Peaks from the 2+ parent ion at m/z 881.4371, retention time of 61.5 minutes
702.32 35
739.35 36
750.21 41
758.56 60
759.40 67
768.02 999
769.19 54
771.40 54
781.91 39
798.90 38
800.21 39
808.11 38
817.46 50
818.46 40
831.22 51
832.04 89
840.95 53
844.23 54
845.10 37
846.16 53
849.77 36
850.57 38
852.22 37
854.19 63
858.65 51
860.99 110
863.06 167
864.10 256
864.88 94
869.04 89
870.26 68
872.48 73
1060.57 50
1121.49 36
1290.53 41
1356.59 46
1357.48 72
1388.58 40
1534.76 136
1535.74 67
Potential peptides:
1. VQPFTESDLEELQAR 0.90
Calculated monoisotopic mass: 1760.8581 Da; Order not shown by the fragments: P3-F4, T5-E6, S7-D8, L9-L12, Q13-R15
Explained peaks: y13++ (768.02) | y13 (1534.76) | y14++ (832.04) | parent-H2O++ (872.48) | y13 isotope (1535.74) | b7-H2O (771.40) | y7 (858.65) | y9 (1060.57) | y11 (1290.53) | b12 (1388.58) | b6 (702.32)

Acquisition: For digestion, trypsin was used. Fragmented by CID. The fragment scans are low resolution (about ±0.5 m/z).